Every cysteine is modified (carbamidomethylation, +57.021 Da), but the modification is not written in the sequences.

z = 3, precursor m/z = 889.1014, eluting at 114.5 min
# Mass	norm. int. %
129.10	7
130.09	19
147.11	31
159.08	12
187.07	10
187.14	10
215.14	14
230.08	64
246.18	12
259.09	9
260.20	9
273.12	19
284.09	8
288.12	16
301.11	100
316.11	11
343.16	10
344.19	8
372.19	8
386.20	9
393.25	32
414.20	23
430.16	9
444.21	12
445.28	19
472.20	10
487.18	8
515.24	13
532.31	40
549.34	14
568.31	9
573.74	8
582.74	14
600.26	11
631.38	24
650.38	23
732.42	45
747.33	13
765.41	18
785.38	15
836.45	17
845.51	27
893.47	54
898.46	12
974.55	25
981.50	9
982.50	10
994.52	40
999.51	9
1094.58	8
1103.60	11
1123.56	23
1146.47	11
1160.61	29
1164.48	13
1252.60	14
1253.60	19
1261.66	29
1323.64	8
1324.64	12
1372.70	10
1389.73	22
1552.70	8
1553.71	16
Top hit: NDAITGGGVLTINDAEETGADTGVFVK via the M+1 peak (confidence 90%)
Calculated mass: 2663.2926 Da
Intensity explained: 69%
Backbone bonds with an ion: 20 of 26
Order not shown by the fragments: N1-D2, G6-V9, N13-D14, G23-V24
Fragment assignments:
129.10 y1-H2O
130.09 y1-NH3
147.11 y1
159.08 internal TG
187.07 internal DA
187.14 internal IT-CO
215.14 internal IT
230.08 b2
246.18 y2
259.09 internal EE
273.12 a3
284.09 b3-NH3
288.12 internal ETG
301.11 b3
316.11 internal DAE
343.16 internal IND
386.20 a4
393.25 y3
414.20 b4
430.16 internal NDAE
444.21 internal TIND
515.24 b5
532.31 y5-NH3
549.34 y5
650.38 y6
765.41 y7
785.38 b9
836.45 y8
893.47 y9
898.46 b10
981.50 b11-H2O
982.50 b11-H2O isotope
994.52 y10
999.51 b11
1094.58 b12-H2O
1123.56 y11
1252.60 y12
1253.60 y12 isotope
1323.64 y13
1324.64 b14-NH3
1552.70 y15
1553.71 y15 isotope

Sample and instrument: Taxonomy: Nitrososphaera viennensis EN76. The sample was digested using trypsin. The instrument in this experiment was Q Exactive HF; ions were fragmented by HCD.